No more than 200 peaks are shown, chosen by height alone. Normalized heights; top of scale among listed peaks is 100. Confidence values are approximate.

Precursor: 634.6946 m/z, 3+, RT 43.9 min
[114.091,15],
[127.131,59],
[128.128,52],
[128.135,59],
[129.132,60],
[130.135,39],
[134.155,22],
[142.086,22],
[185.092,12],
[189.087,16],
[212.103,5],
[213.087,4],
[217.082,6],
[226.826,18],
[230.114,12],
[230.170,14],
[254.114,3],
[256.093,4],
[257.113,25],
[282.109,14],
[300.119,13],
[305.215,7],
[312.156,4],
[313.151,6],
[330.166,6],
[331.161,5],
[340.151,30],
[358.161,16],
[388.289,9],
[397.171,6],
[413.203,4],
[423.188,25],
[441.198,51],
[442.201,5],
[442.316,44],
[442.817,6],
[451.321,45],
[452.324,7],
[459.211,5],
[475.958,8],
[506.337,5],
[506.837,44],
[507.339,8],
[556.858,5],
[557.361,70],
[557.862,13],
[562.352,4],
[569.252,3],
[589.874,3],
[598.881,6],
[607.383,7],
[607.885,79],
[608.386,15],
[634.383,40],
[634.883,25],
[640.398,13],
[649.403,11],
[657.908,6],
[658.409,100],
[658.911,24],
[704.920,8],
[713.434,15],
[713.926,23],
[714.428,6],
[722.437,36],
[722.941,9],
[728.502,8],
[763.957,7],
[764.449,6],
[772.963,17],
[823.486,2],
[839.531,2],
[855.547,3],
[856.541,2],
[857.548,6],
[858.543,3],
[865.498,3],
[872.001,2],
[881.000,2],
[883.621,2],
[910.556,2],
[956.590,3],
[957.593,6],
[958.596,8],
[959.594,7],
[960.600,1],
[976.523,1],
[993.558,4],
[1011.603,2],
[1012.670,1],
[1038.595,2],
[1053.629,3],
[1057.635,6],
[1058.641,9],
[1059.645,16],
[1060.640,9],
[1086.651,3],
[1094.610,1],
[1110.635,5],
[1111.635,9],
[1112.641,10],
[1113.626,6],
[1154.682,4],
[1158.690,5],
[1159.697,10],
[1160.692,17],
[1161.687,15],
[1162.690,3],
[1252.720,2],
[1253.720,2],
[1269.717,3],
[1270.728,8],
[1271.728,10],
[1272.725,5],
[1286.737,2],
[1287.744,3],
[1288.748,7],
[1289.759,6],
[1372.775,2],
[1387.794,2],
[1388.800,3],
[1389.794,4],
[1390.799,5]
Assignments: a1 (114.09), reporter (127.13), reporter (128.13), reporter (128.14), reporter (129.13), reporter (130.14), reporter (134.16), b1 (142.09), internal DT-CO (189.09), internal TQ-H2O (212.10), internal DT (217.08), internal TQ (230.11), b2 (257.11), intact tag (305.22), internal TTQ-H2O (313.15), a3 (330.17), internal TTQ (331.16), b3-H2O (340.15), b3 (358.16), b4-H2O (441.20), b4-H2O iso1 (442.20), y2++ (442.32), y2++ iso1 (442.82), y1 (451.32), y1 iso1 (452.32), b4 (459.21), y3++ (506.84), y3++ iso1 (507.34), y4++ (557.36), y4++ iso1 (557.86), internal EK(tmtpro) (562.35), b5-H2O (569.25), y5-H2O++ (598.88), y5++ (607.89), y5++ iso1 (608.39), y6-H2O++ (649.40), y6++ (658.41), y6++ iso1 (658.91), y7-H2O++ (713.43), y7-NH3++ (713.93), y7-NH3++ iso1 (714.43), y7++ (722.44), y7++ iso1 (722.94), y8-H2O++ (763.96), internal TTEK(tmtpro) (764.45), y8++ (772.96), y9++ (823.49), y10-H2O++ (872.00), y10++ (881.00), y2 (883.62), y3 (1012.67)
Candidate: (ac)-VDTTQTTTEK(tmtpro)K(tmtpro) (confidence 99%)
Modifications: acetylation on the N-terminus, a TMTpro tag on K10 and a TMTpro tag on K11
Molecular formula: C69[13C]14H142N16[15N]4O29
Theoretical neutral mass: 1901.0603 Da
Bonds covered: 10 of 10
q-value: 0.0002
Measured neutral mass: 1901.062 Da
Order not shown by the fragments: none

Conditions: Digestion of the proteins employed trypsin. The experiment used Orbitrap Fusion Lumos as its mass spectrometer.